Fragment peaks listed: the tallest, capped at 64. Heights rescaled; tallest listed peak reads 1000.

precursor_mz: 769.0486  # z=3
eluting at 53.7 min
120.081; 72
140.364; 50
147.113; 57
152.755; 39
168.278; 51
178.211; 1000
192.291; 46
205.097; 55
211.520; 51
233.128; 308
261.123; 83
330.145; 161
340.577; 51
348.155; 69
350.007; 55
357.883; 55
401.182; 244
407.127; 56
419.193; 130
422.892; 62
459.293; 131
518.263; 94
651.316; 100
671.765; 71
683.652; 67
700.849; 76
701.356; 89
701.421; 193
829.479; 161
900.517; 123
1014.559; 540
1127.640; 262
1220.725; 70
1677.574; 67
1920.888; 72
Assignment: [Acetyl]-AFSAVDTDGNGTINAQELGAALK [0.90]
Chemical formula: C98H157N27O37; Precursor mass error: +0.3 ppm; Explained intensity: 55%; Cleavages seen: 11 of 22; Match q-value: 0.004; Protein match: Calmodulin-like protein 5 (CALML5, Q9NZT1); Residues: 16-38; Taxon: Homo sapiens; Neutral mass: 2304.124 Da; Stretches of unproven order: A1-F2, D6-T12, E17-L18, G19-L22
Fragment ions:
imm(F)	120.081
y1	147.113
a2	233.128
b2	261.123
b3-H2O	330.145
b3	348.155
b4-H2O	401.182
b4	419.193
y5	459.293
b5	518.263
y7	701.421
y8	829.479
y9	900.517
y10	1014.559
y11	1127.640

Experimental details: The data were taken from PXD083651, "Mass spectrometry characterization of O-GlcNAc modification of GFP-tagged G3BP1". The study's record names Homo sapiens and Rattus norvegicus. Conditions of this sample: strain: H9c2; material: cardiomyoblast cells, GFP-Trap eluate gel band; genotype: overexpression of human EGFP-G3BP1 (adenovirus); dose: MOI 50; time: 24 h after transduction; medium: DMEM with 10% fetal bovine serum; extract: GFP-Trap pull-down, in-gel trypsin digest; fraction: gel bands a-b (~79 kDa doublet). The enzyme used for digestion was trypsin. Peptides were fragmented with HCD and the spectra were recorded on Orbitrap Fusion Lumos.